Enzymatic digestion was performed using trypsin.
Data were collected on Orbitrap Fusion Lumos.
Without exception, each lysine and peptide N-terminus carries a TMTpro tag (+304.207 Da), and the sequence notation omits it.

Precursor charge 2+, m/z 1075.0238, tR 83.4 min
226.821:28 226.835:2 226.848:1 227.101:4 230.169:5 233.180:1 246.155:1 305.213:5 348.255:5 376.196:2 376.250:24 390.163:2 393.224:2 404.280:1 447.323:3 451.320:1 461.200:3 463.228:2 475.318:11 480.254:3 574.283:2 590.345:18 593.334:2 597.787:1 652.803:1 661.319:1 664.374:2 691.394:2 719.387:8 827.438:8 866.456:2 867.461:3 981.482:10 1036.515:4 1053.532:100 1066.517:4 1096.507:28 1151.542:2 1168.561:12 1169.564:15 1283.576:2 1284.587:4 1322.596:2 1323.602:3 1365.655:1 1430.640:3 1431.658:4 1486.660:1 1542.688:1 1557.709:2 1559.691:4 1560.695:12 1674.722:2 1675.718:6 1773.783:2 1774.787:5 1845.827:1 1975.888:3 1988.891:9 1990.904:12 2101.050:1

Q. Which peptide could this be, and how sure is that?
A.
#1 AVDEFDDPEYALSFAR (very strong, 99%)

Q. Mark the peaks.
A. internal PE 227.101; y2 246.155; tag ion 305.213; a1 348.255; y3-NH3 376.196; b1 376.250; internal PEY 390.163; y3 393.224; a2 447.323; internal PEYA 461.200; y4-NH3 463.228; b2 475.318; y4 480.254; internal PEYAL 574.283; b3 590.345; y5 593.334; internal PEYALS 661.319; y6 664.374; a4 691.394; b4 719.387; y7 827.438; b5 866.456; b5 isotope 867.461; b6 981.482; y9-NH3 1036.515; y9 1053.532; b7 1096.507; y10-NH3 1151.542; y10 1168.561; y10 isotope 1169.564; y11 1283.576; b9 1322.596; b9 isotope 1323.602; y13 1559.691; y14 1674.722; y15 1773.783

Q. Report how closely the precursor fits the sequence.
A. The calculated value is m/z 1075.0241, and the resulting error is -0.3 ppm.